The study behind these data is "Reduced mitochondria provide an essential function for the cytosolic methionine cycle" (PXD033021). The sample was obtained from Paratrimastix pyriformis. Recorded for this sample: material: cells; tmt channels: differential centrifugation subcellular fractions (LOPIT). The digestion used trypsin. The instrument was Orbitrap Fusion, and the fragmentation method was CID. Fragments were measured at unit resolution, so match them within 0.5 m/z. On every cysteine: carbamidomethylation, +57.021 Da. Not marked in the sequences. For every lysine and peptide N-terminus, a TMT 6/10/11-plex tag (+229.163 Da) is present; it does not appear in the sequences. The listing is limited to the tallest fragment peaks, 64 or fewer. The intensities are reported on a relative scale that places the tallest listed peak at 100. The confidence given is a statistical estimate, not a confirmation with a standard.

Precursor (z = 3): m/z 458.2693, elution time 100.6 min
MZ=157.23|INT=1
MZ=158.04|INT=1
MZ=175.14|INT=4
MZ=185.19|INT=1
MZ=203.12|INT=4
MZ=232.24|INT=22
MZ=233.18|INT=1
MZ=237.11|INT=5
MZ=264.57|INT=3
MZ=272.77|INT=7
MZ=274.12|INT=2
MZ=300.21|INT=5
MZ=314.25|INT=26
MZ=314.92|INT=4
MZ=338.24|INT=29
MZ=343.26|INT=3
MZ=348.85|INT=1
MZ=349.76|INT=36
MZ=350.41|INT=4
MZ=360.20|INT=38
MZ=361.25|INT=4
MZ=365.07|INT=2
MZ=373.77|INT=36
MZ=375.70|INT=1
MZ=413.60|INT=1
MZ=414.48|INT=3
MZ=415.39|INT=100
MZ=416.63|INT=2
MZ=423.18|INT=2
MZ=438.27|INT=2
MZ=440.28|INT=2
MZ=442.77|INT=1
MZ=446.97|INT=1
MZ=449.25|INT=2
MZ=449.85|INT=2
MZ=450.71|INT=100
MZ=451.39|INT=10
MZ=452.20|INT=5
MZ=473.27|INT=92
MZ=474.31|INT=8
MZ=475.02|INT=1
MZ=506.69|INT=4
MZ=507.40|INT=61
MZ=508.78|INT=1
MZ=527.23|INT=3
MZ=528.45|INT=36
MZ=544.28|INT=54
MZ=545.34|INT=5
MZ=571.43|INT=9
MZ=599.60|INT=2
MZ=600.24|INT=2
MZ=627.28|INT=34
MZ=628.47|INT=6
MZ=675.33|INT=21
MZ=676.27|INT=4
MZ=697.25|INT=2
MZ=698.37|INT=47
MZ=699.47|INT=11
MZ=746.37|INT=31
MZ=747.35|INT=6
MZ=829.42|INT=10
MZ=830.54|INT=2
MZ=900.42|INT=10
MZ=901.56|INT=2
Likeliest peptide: INAVAMAIQGR (near certain)
Mods: only the fixed ones
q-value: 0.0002
Protein: Coenzyme A disulfide reductase (PAPYR_10563, A0ABQ8U5N0)
Position in protein: 466-476
Neutral mass: 1371.786 Da
Labelled peaks:
175.14	y1
232.24	y2
237.11	y4^2+
272.77	y5^2+
314.25	b4^2+
338.24	y6^2+
343.26	b1
349.76	b5^2+
360.20	y3
361.25	y3 13C
373.77	y7^2+
415.39	b6^2+
450.71	b7^2+
473.27	y4
474.31	y4 13C
507.40	b8^2+
527.23	y5-17
528.45	b3
544.28	y5
545.34	y5 13C
571.43	b9^2+
627.28	b4
628.47	b4 13C
675.33	y6
676.27	y6 13C
698.37	b5
699.47	b5 13C
746.37	y7
747.35	y7 13C
829.42	b6
830.54	b6 13C
900.42	b7
901.56	b7 13C